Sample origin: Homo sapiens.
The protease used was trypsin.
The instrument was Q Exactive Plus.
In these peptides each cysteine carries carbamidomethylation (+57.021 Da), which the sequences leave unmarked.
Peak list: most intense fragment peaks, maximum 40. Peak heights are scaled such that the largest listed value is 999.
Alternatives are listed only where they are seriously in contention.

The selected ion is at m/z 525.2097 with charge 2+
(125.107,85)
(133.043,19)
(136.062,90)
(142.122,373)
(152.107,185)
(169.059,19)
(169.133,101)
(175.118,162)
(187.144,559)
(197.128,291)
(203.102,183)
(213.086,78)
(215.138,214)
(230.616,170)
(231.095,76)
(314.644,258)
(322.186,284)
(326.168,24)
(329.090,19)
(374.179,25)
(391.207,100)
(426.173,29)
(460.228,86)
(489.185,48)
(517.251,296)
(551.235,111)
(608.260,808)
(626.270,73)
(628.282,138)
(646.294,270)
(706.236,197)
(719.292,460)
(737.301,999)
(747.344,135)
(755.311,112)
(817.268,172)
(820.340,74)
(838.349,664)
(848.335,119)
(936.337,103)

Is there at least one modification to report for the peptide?
Yes, this peptide has phosphorylation on S6.

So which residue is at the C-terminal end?
Arginine, symbol R.

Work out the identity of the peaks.
175.118 -> y1+ +R, 322.186 -> y2+ +F, 489.185 -> y3+ +S[+79.9663], 706.236 -> y5+ +GC, 215.138 -> b2+ +LT, 391.207 -> y3-H3PO4+, 551.235 -> y4-H3PO4+, 608.260 -> y5-H3PO4+, 737.301 -> y6-H3PO4+, 817.268 -> y6-H2O+, 838.349 -> y7-H3PO4+, 197.128 -> b2-H2O+, 326.168 -> b3-H2O+, 187.144 -> a2+, 203.102 -> TE-CO internal, 213.086 -> TE-H2O internal, 231.095 -> TE internal, 133.043 -> imm C(cam)

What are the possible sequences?
* LTEGCS[+79.9663]FR 0.99

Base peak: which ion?
Ion y6-H3PO4+ is the peak at m/z 737.301: the last 6 residues (EGCSFR), charge 1+ after loss of phosphoric acid.